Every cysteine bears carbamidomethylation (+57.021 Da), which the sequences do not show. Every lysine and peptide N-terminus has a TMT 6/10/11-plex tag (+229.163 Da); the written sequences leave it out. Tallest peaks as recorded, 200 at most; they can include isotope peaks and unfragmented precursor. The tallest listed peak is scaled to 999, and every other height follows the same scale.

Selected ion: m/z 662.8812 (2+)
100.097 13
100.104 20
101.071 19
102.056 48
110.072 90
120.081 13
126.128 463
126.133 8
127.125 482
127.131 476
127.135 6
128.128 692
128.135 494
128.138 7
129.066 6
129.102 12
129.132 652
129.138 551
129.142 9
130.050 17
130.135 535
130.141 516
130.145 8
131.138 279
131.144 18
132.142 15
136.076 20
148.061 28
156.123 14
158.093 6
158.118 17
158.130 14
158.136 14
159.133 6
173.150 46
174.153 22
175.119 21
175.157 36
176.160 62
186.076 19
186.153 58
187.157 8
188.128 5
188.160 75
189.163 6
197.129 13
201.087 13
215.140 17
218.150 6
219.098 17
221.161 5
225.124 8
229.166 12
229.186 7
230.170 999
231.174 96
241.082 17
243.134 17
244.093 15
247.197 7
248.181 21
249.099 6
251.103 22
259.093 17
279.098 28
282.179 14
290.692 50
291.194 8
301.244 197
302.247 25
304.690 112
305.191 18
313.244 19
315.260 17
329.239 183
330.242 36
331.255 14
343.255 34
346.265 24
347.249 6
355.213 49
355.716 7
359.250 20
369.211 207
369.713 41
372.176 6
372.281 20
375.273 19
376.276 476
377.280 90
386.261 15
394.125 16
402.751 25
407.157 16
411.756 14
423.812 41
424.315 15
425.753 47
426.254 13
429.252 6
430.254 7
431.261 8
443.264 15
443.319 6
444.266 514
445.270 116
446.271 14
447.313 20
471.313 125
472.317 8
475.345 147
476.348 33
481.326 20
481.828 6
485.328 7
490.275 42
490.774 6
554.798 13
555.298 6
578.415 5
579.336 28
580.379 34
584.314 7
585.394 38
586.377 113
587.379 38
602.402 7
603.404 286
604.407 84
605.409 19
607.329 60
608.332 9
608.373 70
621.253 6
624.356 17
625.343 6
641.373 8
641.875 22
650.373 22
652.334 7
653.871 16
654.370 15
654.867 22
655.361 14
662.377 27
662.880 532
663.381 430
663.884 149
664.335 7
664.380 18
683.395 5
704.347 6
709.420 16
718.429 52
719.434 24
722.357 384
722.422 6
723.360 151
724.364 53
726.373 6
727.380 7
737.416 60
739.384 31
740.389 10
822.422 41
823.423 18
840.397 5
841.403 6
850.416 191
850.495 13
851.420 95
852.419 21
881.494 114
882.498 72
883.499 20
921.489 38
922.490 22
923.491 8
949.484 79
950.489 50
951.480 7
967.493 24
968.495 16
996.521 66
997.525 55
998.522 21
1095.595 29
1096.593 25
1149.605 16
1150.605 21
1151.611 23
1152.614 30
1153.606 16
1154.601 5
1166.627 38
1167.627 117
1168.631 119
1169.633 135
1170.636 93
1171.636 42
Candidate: VDYDQVK (99%)
PTMs: only the fixed ones
Molecular formula: C54[13C]8H99N11[15N]2O18
Calculated mass: 1323.7440 Da
Mass error: +2.9 ppm
Matched intensity: 79%
Backbone bonds with an ion: 6 of 6
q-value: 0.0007
Organism: Mus musculus
Annotated peaks: 230.170 cleaved tag | 128.128 reporter ion | 129.132 reporter ion | 129.138 reporter ion | 130.135 reporter ion | 662.880 precursor++ | 130.141 reporter ion | 444.266 b2 | 128.135 reporter ion | 127.125 reporter ion | 127.131 reporter ion | 376.276 y1 | 126.128 reporter ion | 663.381 precursor++ M+1 | 722.357 b4 | 603.404 y3 | 131.138 reporter ion | 301.244 a1 | 850.416 b5 | 329.239 b1 | 723.360 b4 M+1 | 663.884 precursor++ M+2 | 475.345 y2 | 445.270 b2 M+1 | 881.494 y5 | 586.377 y3-NH3 | 231.174 cleaved tag M+1 | 851.420 b5 M+1 | 377.280 y1 M+1 | 604.407 y3 M+1 | 949.484 b6 | 882.498 y5 M+1 | 996.521 y6 | 607.329 b3 | 997.525 y6 M+1 | 724.364 b4 M+2 | 718.429 y4 | 950.489 b6 M+1 | 822.422 a5 | 587.379 y3-NH3 M+1 | 585.394 y3-H2O | 921.489 a6 | 330.242 b1 M+1 | 476.348 y2 M+1 | 579.336 a3 | 279.098 DY internal | 302.247 a1 M+1 | 719.434 y4 M+1 | 654.867 precursor-H2O++ M+2 | 922.490 a6 M+1 | 251.103 DY-CO internal | 998.522 y6 M+2 | 852.419 b5 M+2 | 359.250 y1-NH3 | 136.076 immonium Y | 883.499 y5 M+2 | 605.409 y3 M+2 | 101.071 immonium Q | 664.380 precursor++ M+3 | 823.423 a5 M+1 | 131.144 reporter ion | 653.871 precursor-H2O++ | 394.125 DYD internal | 407.157 YDQ internal | 654.370 precursor-H2O++ M+1 | 244.093 DQ internal | 132.142 reporter ion M+1 | 446.271 b2 M+2 | 608.332 b3 M+1 | 129.142 reporter ion | 130.145 reporter ion | 126.133 reporter ion | 923.491 a6 M+2 | 128.138 reporter ion | 704.347 b4-H2O | 127.135 reporter ion

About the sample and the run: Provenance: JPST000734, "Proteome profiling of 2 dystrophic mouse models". The sample was sourced from Mus musculus. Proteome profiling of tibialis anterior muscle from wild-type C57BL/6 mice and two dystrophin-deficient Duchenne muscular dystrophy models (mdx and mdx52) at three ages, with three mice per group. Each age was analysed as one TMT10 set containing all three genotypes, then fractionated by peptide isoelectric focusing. Conditions of this sample: strain: C57BL/6 background; material: tibialis anterior muscle; health: mixed: healthy and Duchenne muscular dystrophy models; multiplexed genotypes: wild type, mdx, mdx52 (3 mice each); fraction: IEF fraction 29. The protease used was trypsin. Precursors were fragmented using HCD; instrument: Q Exactive.